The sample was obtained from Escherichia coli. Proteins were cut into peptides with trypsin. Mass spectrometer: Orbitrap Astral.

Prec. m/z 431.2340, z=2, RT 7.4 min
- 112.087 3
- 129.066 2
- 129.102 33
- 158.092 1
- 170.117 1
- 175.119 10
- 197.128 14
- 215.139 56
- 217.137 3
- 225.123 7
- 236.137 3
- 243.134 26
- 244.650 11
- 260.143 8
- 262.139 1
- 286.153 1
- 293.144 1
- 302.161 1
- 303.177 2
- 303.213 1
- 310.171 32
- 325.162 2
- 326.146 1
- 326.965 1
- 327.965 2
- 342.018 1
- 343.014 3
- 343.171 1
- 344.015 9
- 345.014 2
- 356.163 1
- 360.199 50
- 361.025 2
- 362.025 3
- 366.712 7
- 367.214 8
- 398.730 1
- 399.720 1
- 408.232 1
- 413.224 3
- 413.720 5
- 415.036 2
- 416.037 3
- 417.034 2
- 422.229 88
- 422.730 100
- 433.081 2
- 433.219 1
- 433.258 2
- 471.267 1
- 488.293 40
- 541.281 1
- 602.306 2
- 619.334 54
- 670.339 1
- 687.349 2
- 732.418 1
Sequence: EIMKGQR (confident, 99%)
Molecular formula: C35H64N12O11S
Calculated monoisotopic mass: 860.4538 Da
Precursor error: -0.4 ppm
Organism: Escherichia coli
Matched peaks:
112.087,imm(R-NH3)
158.092,y1-NH3
175.119,y1
215.139,a2
225.123,b2-H2O
236.137,y4-NH3++
243.134,b2
244.650,y4++
260.143,MK internal
286.153,y2-NH3
303.177,y2
310.171,y5++
343.171,y3-NH3
356.163,b3-H2O
360.199,y3
366.712,y6++
422.229,prec-H2O++
471.267,y4-NH3
488.293,y4
541.281,b5-H2O
602.306,y5-NH3
619.334,y5
687.349,b6
732.418,y6